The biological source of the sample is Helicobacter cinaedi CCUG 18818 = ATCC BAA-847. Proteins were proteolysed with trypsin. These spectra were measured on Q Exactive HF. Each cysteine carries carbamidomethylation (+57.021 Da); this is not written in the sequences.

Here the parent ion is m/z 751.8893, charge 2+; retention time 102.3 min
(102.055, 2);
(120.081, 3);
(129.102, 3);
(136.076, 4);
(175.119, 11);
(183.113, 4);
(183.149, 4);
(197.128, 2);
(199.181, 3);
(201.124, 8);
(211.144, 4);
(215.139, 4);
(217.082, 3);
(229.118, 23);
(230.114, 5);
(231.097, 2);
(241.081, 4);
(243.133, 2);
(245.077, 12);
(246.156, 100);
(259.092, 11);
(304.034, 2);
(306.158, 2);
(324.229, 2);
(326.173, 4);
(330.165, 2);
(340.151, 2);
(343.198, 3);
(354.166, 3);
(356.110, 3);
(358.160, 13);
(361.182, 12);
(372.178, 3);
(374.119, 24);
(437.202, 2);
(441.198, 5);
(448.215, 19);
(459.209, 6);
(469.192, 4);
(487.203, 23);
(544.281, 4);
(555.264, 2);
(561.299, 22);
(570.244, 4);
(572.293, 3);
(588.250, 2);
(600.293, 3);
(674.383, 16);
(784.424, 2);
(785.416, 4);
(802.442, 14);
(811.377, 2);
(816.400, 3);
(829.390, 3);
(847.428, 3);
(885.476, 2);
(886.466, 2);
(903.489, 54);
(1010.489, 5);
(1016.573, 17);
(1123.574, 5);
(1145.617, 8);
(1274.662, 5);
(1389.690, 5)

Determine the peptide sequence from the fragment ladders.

For precursor m/z 751.8893 and charge 2+: neutral mass 1501.764 Da.

y series, reading in from the C-terminus, initial value water plus a proton (19.018):
y1 175.119: +156.101 = R
y2 246.156: +71.037 = A
y3 361.182: +115.026 = a gap consistent with D
y4 448.215: +87.033 = S
y5 561.299: +113.084 = L/I
y6 674.383: +113.084 = L/I
y7 802.442: +128.059 = Q
y8 903.489: +101.047 = T
y9 1016.573: +113.084 = L/I
y10 1145.617: +129.044 = E
y11 1274.662: +129.045 = E
y12 1389.690: +115.028 = D
From the final y ion to the full peptide (MH+): 113.08 = L/I

b-ion ladder, read starting at the N-terminus, from a single proton (1.007):
b2 229.118: +228.111 = possibly D + L/I, or E + V, or M + P
b3 358.160: +129.042 = E
b4 487.203: +129.043 = E
b5 600.293: +113.090 = L/I
b7 829.390: +229.097 = possibly Q + T

So far the sequence reads LDEELTQLLS[gap 115.026]AR, with masses in place of the unread parts. L stands for leucine or isoleucine, which have the same mass.

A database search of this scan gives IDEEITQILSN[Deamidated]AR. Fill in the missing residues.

N[Deamidated] weighs 115.027, for the gap of 115.026.
Total: 1501.762 Da calculated, 1501.764 Da from the precursor.

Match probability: 0.99
Marked peaks: 175.119: y(1), 246.156: y(2), 361.182: y(3), 448.215: y(4), 561.299: y(5), 674.383: y(6), 802.442: y(7), 903.489: y(8), 1016.573: y(9), 1145.617: y(10), 1274.662: y(11), 1389.690: y(12), 229.118: b(2), 358.160: b(3), 487.203: b(4), 600.293: b(5), 829.390: b(7), 784.424: y(7)-H2O, 785.416: y(7)-NH3, 885.476: y(8)-H2O, 886.466: y(8)-NH3, 340.151: b(3)-H2O, 469.192: b(4)-H2O, 811.377: b(7)-H2O, 201.124: a(2), 330.165: a(3), 459.209: a(4), 572.293: a(5), 197.128: IT-H2O internal, 215.139: IT internal, 217.082: DE-CO internal, 230.114: TQ internal, 231.097: EE-CO internal, 241.081: EE-H2O internal, 243.133: EI internal, 245.077: DE internal, 259.092: EE internal, 343.198: ITQ internal, 354.166: EEI-H2O internal, 356.110: DEE-H2O internal, 372.178: EEI internal, 374.119: DEE internal, 102.055: imm E